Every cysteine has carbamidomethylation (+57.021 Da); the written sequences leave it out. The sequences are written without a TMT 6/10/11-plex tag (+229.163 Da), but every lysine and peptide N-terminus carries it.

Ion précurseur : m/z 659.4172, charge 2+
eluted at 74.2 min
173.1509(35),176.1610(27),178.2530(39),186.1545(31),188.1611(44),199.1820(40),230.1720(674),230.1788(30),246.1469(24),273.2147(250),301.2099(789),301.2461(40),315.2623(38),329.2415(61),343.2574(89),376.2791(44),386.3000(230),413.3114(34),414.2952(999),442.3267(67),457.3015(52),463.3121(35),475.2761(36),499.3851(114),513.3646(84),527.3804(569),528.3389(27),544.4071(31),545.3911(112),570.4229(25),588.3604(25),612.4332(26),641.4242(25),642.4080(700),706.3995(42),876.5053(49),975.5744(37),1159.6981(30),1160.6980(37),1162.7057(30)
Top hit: LVAVNESK
Confidence: medium
Fragment ions: whole tag = 230.1720; b1 = 343.2574; b3 = 513.3646; b2 = 442.3267; y6 = 876.5053; y1 = 376.2791; y4 = 706.3995; a1 = 315.2623; y7 = 975.5744; y2 = 463.3121; b4 = 612.4332

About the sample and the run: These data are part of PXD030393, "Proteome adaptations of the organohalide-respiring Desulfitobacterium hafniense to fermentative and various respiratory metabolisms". The sample originates from Desulfitobacterium hafniense DCB-2. Sample conditions: strain: DCB-2; material: cells; extract: OFF-Gel peptide fraction; fraction: 06. Protease: trypsin. Tandem mass spectra were obtained on Orbitrap Fusion Lumos by means of HCD fragmentation.